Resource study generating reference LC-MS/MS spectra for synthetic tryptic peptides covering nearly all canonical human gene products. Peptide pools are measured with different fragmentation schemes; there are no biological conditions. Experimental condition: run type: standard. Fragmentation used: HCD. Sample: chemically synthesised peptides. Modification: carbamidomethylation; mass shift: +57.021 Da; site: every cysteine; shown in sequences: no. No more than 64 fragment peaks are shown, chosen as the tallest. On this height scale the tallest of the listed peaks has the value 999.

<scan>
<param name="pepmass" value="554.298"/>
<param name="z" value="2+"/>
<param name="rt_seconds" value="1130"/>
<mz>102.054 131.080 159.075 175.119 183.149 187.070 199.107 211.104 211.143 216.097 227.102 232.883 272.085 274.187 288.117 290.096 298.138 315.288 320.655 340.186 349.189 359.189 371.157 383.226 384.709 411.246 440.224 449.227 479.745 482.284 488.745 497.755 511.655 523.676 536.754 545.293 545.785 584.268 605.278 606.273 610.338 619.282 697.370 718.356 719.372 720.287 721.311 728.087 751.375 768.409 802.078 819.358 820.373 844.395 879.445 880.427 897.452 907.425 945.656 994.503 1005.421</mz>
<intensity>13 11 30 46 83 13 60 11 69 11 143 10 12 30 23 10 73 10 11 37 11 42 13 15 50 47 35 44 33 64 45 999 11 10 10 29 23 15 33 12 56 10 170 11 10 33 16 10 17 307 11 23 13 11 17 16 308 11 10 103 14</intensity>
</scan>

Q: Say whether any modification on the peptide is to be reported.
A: None to report.

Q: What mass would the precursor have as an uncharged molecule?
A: Multiplying (m/z − 1.00728) by 2 gives a neutral mass of 1106.581 Da.

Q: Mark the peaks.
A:
ion	m/z
y1	175.119
y2	274.187
y3	411.246
y4	482.284
y5	610.338
y6	697.370
y6++	349.189
y7	768.409
y7++	384.709
y8	897.452
y8++	449.227
y9	994.503
y9++	497.755
b2	211.143
b3	340.186
y7-NH3	751.375
y8-H2O	879.445
y8-NH3	880.427
y8-H2O++	440.224
y9-H2O++	488.745
a2	183.149
prec-H2O++	545.293
prec-NH3++	545.785
internal-AS-CO	131.080
internal-AS	159.075
internal-PE-CO	199.107
internal-SQ	216.097
internal-PE	227.102
internal-EAS	288.117
internal-PEA	298.138
internal-PEASQA	584.268
immonium E	102.054

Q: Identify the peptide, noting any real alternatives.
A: LPEASQAHVR
Confidence in the match: 99%

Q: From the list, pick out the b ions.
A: b2 and b3.

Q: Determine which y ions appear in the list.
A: y1, y2, y3, y4, y5, y6, y7, y8 and y9.

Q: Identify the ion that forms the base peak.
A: The ion at m/z 497.755 is y9++, corresponding to the last 9 residues (PEASQAHVR), charge 2+.

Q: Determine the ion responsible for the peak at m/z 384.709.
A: m/z 384.709, ion y7++, the last 7 residues (ASQAHVR), charge 2+.